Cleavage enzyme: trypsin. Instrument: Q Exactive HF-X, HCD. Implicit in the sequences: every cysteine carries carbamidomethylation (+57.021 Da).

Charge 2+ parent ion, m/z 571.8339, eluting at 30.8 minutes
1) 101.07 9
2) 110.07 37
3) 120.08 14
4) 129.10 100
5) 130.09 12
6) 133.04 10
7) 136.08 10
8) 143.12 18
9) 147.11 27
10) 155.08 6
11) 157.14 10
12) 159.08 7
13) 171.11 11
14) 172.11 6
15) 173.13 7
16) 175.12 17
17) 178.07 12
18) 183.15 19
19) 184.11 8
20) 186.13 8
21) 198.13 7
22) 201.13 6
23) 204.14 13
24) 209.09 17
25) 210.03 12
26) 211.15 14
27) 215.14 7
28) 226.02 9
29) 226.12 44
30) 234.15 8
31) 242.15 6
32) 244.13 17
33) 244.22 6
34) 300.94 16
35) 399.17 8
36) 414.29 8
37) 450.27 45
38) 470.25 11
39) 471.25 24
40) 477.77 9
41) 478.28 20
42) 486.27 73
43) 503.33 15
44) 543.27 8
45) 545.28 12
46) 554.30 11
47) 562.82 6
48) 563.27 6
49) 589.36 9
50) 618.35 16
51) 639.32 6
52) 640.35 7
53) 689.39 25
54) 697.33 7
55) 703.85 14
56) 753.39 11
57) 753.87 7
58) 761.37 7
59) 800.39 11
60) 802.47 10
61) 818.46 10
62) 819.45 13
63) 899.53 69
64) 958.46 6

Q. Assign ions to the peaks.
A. y1 +K = 147.11, y5 = 503.33, y6 +N(+0.98) = 618.35, y7 +A = 689.39, y8 +L = 802.47, y9 +P = 899.53, y9^2+ = 450.27, b2 +DK = 244.13, y1-H2O = 129.10, y1-NH3 = 130.09, b2-H2O = 226.12, prec-H2O^2+ = 562.82

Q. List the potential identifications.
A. DKPLAN(+0.98)GTVVK (0.98)

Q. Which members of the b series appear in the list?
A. b2.